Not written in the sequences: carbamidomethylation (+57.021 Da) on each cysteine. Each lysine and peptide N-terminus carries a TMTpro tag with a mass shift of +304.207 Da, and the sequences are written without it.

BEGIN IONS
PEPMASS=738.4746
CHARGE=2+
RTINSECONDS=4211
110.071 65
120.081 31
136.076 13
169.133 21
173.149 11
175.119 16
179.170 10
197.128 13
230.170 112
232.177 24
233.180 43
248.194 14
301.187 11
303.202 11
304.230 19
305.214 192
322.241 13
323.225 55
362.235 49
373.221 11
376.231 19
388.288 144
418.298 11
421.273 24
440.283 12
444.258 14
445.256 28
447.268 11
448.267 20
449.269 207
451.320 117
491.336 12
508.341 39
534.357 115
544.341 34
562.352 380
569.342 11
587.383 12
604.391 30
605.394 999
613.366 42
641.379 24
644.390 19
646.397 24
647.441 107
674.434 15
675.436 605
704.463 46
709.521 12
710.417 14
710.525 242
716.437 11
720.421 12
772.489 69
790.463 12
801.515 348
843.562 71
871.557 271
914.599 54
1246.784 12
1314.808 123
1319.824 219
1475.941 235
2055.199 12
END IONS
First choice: GSLLPVPGK
Reliability: 99%
Mods: only the fixed ones
Matched intensity: 72%
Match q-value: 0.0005
Protein match: Protein YIPF1 (Yipf1, Q6P6G5)
Residues: 99-107
Organism: Rattus norvegicus
Observed mass: 1474.935 Da
Labelled peaks:
169.133,int PV-CO
197.128,int PV
305.214,whole tag
362.235,b1
421.273,a2
449.269,b2
451.320,y1
508.341,y2
534.357,a3
544.341,b3-H2O
562.352,b3
587.383,y3-H2O
605.394,y3
647.441,a4
675.436,b4
704.463,y4
772.489,b5
801.515,y5
843.562,a6
871.557,b6
914.599,y6
1475.941,p

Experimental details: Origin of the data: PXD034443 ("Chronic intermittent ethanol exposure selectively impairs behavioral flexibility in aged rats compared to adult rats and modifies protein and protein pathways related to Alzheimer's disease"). Biological source: Rattus norvegicus. Conditions of this sample: material: hippocampus; time: young adult (8 weeks old at start); tmt mix: ethanol gavage and water gavage rats; fraction: 19. Peptides were generated by digestion with trypsin. Acquisition instrument: Q Exactive HF.